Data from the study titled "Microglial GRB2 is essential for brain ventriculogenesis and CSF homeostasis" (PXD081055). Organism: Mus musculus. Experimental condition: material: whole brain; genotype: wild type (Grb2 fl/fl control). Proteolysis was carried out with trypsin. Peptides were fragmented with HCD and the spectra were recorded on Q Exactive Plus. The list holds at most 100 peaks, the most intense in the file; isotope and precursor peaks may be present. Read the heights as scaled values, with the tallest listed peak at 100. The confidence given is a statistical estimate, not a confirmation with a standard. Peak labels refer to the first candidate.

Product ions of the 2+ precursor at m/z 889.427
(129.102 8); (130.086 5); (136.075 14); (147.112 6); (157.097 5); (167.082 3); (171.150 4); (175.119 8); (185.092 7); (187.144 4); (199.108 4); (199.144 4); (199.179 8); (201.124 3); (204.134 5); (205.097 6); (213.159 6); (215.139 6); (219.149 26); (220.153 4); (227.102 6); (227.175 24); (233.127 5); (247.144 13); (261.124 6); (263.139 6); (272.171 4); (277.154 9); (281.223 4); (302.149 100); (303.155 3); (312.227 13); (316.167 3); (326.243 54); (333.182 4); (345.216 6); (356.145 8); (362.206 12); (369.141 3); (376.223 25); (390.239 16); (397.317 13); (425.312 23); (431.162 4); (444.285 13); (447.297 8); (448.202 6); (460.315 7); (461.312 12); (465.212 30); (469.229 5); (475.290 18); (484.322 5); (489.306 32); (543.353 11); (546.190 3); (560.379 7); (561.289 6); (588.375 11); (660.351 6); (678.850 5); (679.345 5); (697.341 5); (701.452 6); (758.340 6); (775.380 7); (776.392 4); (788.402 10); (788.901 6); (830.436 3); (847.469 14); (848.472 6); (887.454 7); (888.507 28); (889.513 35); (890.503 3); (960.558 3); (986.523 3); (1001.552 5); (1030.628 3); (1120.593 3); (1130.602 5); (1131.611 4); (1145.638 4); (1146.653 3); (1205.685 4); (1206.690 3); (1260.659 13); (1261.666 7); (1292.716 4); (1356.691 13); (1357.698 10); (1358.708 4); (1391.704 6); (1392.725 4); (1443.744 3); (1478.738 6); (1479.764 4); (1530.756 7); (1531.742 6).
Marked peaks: 147.112: y1, 460.315: y4, 588.375: y5, 701.452: y6, 1030.628: y9, 1145.638: y10, 1260.659: y11, 1391.704: y12, 1478.738: y13, 788.402: y14++, 129.102: y1-H2O, 130.086: y1-NH3, 369.141: b4-H2O, 788.901: y14++ M+1, 1261.666: y11 M+1
Plausible peptides:
#1 DSPSMDDDTLLQSLLK (0.90)
Chemical formula: C74H124N18O30S
Bonds covered: 10 of 15
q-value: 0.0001
Protein's organism: Mus musculus
Neutral mass: 1776.839 Da
Order not shown by the fragments: D1-S2, D8-L10, S13-L15